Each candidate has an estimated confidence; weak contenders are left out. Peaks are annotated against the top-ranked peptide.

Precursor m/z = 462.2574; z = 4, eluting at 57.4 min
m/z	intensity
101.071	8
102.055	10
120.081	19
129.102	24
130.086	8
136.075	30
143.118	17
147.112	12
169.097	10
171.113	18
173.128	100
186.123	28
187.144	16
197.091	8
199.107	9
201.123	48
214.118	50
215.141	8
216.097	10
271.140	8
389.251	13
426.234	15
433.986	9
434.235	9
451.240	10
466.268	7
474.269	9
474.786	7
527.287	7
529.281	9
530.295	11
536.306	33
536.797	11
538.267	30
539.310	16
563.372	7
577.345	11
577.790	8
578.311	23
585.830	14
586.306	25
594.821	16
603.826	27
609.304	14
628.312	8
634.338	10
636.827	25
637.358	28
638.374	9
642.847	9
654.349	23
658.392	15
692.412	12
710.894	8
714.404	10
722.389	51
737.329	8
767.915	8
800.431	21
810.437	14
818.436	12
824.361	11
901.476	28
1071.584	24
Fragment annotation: y1 +K (147.112), y4 +LFR (563.372), y5 +E (692.412), y7^2 +QK (474.786), y9^2 +EE (603.826), y10^2 +T (654.349), y11^2 +L (710.894), y11^3 (474.269), y12^2 +N (767.915), y13^2 +T (818.436), y14^3 +P (578.311), y14^4 (433.986), b4 (426.234), b5 +L (539.310), y1-H2O (129.102), y1-NH3 (130.086), y7-NH3^2 (466.268), y8-H2O^2 (530.295), y9-H2O^2 (594.821), imm. Q (101.071), imm. E (102.055), imm. F (120.081), y14^4 M+1 (434.235)
Peptide call: LPTNLTEEQKELFRK
Match confidence: very high
Precursor error: +0.5 ppm | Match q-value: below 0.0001 | Neutral mass: 1845.000 Da | Order taken from the database: Q9-K10, L12-R14
Probably mixed in: VNVGLTYTFGGKK (3+), giving b2 (214.118), y4 (389.251), y7 (800.431), y8 (901.476), y10 (1071.584)

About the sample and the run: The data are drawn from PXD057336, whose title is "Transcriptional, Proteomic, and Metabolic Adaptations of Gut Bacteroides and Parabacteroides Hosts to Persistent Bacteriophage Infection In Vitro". Proteins were proteolysed with trypsin. For these measurements the instrument was Orbitrap Exploris 480 and fragmentation was done by HCD.